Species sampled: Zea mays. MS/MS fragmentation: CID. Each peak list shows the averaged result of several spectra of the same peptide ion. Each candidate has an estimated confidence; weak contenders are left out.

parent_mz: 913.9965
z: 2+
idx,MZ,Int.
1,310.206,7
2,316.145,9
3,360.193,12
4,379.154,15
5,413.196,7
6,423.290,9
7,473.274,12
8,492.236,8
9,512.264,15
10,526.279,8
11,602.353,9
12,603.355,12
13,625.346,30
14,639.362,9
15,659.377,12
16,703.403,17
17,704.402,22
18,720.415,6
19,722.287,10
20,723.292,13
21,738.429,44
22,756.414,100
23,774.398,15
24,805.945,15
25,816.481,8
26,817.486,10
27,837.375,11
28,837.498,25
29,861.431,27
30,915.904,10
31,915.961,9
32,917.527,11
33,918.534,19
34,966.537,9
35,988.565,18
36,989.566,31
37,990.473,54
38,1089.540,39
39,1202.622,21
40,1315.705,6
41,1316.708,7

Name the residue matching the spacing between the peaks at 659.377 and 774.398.
Subtraction gives 115.021, which matches the residue mass of aspartate (D) (115.027).

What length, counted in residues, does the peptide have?
The peptide has 18 residues.

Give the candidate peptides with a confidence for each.
SEVPVLLVESDSVIGGAR
Confidence: firm, 99%

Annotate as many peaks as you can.
| m/z | ion |
|---|---|
| 360.193 | y4 |
| 473.274 | y5 |
| 659.377 | y7 |
| 774.398 | y8 |
| 861.431 | y9 |
| 990.473 | y10 |
| 1089.540 | y11 |
| 1202.622 | y12 |
| 1315.705 | y13 |
| 756.414 | y15²⁺ |
| 805.945 | y16²⁺ |
| 316.145 | b3 |
| 413.196 | b4 |
| 512.264 | b5 |
| 625.346 | b6 |
| 738.429 | b7 |
| 837.498 | b8 |
| 966.537 | b9 |
| 720.415 | b7-H2O |
| 310.206 | int. PVL |
| 423.290 | int. PVLL |
| 1316.708 | y13 iso1 |